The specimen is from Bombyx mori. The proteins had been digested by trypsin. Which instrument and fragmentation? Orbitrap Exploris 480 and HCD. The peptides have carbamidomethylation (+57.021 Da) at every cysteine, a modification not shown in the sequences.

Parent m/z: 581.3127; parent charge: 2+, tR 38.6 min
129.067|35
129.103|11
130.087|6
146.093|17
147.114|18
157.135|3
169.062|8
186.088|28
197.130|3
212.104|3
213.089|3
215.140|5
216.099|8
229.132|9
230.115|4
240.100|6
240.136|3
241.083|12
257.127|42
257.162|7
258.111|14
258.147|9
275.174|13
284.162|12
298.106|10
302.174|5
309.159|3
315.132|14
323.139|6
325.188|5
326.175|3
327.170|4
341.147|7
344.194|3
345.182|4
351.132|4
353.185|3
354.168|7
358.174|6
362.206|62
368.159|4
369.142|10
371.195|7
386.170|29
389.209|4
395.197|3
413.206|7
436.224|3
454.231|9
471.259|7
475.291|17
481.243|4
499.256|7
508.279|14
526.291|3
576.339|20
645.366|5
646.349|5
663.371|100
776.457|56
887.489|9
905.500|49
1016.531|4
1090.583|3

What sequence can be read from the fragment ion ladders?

The precursor ion (m/z 581.3127, charge 2+) has a neutral mass of 1160.611 Da.

Stepping through the y ions from the C-terminus, beginning from water plus a proton (19.018):
y1 147.114: +128.096 = K
y2 275.174: +128.060 = Q
y3 362.206: +87.032 = S
y4 475.291: +113.085 = L/I
y5 576.339: +101.048 = T
y6 663.371: +87.032 = S
y7 776.457: +113.086 = L/I
y8 905.500: +129.043 = E
y10 1090.583: +185.083 = a gap, perhaps A + N, or G + Q
From the end of the y ladder to the whole peptide (MH+): 71.04 = A

From the N-terminus, the b series, with one proton (1.007) as its origin:
b? 129.067: +128.060 = a gap, perhaps Q, or A + G
b? 257.127: +128.060 = Q
b? 386.170: +129.043 = E
b? 499.256: +113.086 = L/I

Given the precursor mass, the b ion at 129.067 and the y ion at 1090.583 break bonds that are 57.02 apart: G

Answer: the peptide is AGQEISTISQK, with calculated mass 1160.604 Da. The mass differences alone cannot distinguish L from I.

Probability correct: 0.99
Annotation: 147.11 y1 +K | 275.17 y2 +Q | 362.21 y3 +S | 475.29 y4 +I | 576.34 y5 +T | 663.37 y6 +S | 776.46 y7 +I | 905.50 y8 +E | 1090.58 y10 +GQ | 129.07 b2 +AG | 257.13 b3 +Q | 386.17 b4 +E | 499.26 b5 +I | 129.10 y1-H2O | 130.09 y1-NH3 | 257.16 y2-H2O | 258.15 y2-NH3 | 344.19 y3-H2O | 345.18 y3-NH3 | 645.37 y6-H2O | 646.35 y6-NH3 | 887.49 y8-H2O | 1016.53 y9-NH3 | 508.28 y9-H2O(2+) | 240.10 b3-NH3 | 368.16 b4-H2O | 369.14 b4-NH3 | 481.24 b5-H2O | 229.13 a3 | 358.17 a4 | 471.26 a5 | 186.09 int(GQ) | 197.13 int(TI-H2O) | 215.14 int(TI) | 216.10 int(SQ) | 230.12 int(QE-CO) | 258.11 int(QE) | 284.16 int(IST-H2O) | 302.17 int(IST) | 315.13 int(GQE) | 353.19 int(QEI-H2O) | 371.20 int(QEI) | 389.21 int(STIS)